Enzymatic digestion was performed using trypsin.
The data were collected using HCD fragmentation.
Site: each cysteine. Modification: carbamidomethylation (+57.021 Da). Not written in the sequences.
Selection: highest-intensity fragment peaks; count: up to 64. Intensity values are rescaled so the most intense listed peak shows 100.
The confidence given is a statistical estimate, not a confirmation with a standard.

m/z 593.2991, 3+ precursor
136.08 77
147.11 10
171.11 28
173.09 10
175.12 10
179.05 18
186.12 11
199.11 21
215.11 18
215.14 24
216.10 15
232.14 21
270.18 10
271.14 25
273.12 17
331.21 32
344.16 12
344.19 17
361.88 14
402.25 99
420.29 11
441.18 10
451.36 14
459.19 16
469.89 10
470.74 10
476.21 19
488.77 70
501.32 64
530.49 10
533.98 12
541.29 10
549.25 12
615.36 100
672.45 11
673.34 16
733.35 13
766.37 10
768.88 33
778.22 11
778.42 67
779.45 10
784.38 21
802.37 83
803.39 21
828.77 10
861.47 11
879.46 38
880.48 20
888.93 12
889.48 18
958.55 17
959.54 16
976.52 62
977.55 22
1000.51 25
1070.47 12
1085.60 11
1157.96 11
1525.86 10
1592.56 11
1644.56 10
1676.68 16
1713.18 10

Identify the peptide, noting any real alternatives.
1. TK(gg)SQGGEPTYNVAVGR, 99%

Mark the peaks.
- 136.08: imm Y
- 171.11: int VA
- 175.12: y1
- 199.11: int PT
- 215.11: y2-NH3
- 216.10: int SQ
- 232.14: y2
- 270.18: int VAV
- 271.14: b4-H2O++
- 273.12: int SQG
- 331.21: y3
- 344.19: b2
- 402.25: y4
- 476.21: int PTYN
- 488.77: y9++
- 501.32: y5
- 615.36: y6
- 673.34: b6
- 778.42: y7
- 802.37: b7
- 861.47: y8-H2O
- 879.46: y8
- 880.48: y8 isotope
- 976.52: y9

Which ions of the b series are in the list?
b2, b6 and b7.